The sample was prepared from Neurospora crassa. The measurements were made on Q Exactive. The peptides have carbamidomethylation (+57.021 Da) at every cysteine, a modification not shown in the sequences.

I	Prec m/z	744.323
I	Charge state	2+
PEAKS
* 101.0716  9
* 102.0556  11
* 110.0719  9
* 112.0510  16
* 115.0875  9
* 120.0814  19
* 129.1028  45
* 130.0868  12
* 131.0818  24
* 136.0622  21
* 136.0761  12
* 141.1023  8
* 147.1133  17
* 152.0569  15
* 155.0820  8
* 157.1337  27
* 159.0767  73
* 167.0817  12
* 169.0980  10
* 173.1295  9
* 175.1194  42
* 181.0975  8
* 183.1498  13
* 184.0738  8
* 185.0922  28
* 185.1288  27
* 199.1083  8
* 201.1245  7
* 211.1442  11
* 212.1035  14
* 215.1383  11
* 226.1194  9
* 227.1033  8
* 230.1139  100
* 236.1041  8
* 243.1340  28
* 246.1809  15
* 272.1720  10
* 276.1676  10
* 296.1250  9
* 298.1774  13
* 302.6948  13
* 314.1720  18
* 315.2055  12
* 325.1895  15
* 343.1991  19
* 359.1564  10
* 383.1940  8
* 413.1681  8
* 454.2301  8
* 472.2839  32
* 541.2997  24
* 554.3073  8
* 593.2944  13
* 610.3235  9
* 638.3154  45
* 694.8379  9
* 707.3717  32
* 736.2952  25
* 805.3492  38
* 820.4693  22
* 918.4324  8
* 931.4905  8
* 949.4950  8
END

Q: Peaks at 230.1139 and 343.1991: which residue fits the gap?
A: Delta = 113.0852; match: leucine or isoleucine (L/I) (residue mass 113.0841).

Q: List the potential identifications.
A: SAALELPS(ph)S(ph)PEVK
Match confidence: 99%
Next best: none

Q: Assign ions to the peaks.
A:
m/z 230.11: b3
m/z 159.08: b2
m/z 129.10: y1-H2O
m/z 805.35: y7-H3PO4
m/z 541.30: y5-H3PO4
m/z 131.08: a2
m/z 343.20: b4
m/z 314.17: internal ALE
m/z 147.11: y1
m/z 246.18: y2
m/z 325.19: b4-H2O
m/z 212.10: b3-H2O
m/z 315.21: a4
m/z 130.09: y1-NH3
m/z 102.06: imm E
m/z 454.23: b5-H2O

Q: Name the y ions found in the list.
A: y1 and y2.

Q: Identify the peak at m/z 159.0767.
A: Ion: b2. m/z: 159.0767. Corresponds to the first 2 residues (SA), charge 1+.

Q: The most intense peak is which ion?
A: Identity of m/z 230.1139: b3 - the first 3 residues (SAA), charge 1+.